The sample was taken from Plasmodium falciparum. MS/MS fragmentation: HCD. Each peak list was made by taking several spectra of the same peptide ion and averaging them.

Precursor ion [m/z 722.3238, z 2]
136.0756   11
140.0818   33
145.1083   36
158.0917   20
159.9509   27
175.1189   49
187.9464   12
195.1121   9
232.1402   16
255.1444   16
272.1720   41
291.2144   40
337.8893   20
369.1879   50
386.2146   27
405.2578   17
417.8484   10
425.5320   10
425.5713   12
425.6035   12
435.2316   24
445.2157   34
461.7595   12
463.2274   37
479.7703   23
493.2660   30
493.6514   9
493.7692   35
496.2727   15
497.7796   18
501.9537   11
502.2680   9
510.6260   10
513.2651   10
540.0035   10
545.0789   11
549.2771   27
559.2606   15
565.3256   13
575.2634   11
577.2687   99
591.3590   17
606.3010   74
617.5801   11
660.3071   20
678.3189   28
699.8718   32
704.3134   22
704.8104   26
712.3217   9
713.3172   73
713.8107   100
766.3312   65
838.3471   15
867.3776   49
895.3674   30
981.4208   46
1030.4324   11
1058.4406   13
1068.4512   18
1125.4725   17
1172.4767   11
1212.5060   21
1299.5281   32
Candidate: [iTRAQ4plex]-SSGSNTC[Carbamidomethyl]GYNPR
Estimated confidence: 99%
PTMs: an iTRAQ 4-plex tag on the N-terminus and carbamidomethylation on C7 | Monoisotopic mass: 1442.6330 Da | Intensity explained: 65% | Bond coverage: 11 of 11 | Residues the ladder does not order: none
Identified fragments: y1 175.1189; y2 272.1720; y3 386.2146; y4 549.2771; y5 606.3010; y6 766.3312; y7 867.3776; y8 981.4208; y9 1068.4512; y10 1125.4725; y11 1212.5060; b1 232.1402; b4 463.2274; b5 577.2687; b6 678.3189; b7 838.3471; b8 895.3674; b9 1058.4406; b10 1172.4767; y1-NH3 158.0917; y2-NH3 255.1444; y3-NH3 369.1879; b4-H2O 445.2157; b5-H2O 559.2606; b6-H2O 660.3071; a4 435.2316; a9 1030.4324; precursor-H2O^2 713.3172; precursor-NH3^2 713.8107; imm. Y 136.0756; cleaved tag 145.1083